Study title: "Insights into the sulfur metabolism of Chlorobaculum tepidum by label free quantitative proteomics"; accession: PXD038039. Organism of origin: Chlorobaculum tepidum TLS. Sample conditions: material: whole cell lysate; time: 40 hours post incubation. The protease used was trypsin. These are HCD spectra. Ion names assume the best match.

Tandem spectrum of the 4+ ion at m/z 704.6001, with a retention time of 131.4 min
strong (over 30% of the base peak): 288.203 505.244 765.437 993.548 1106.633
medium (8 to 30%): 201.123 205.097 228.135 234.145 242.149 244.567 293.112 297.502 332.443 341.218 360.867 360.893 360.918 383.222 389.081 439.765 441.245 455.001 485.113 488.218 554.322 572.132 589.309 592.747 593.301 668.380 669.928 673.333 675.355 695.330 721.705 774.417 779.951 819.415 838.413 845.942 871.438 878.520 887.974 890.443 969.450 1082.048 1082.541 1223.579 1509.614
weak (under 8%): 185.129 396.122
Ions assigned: {"288.203": "y2 +LR", "668.380": "y5 +HKD", "765.437": "y6 +P", "383.222": "y6^2", "878.520": "y7 +L", "439.765": "y7^2", "993.548": "y8 +D", "1106.633": "y9 +L", "845.942": "y14^2", "1082.048": "y18^2", "721.705": "y18^3", "205.097": "b2 +GF", "201.123": "TV internal", "228.135": "NI internal", "341.218": "NIL internal", "1082.541": "y18^2 M+1"}
Assignment: GFM(ox)TTVHAYTNDQNILDLPHKDLR (0.90)
Mods: oxidation on M3
Calculated monoisotopic mass: 2814.3759 Da
Intensity explained: 49%
Bonds covered: 9 of 23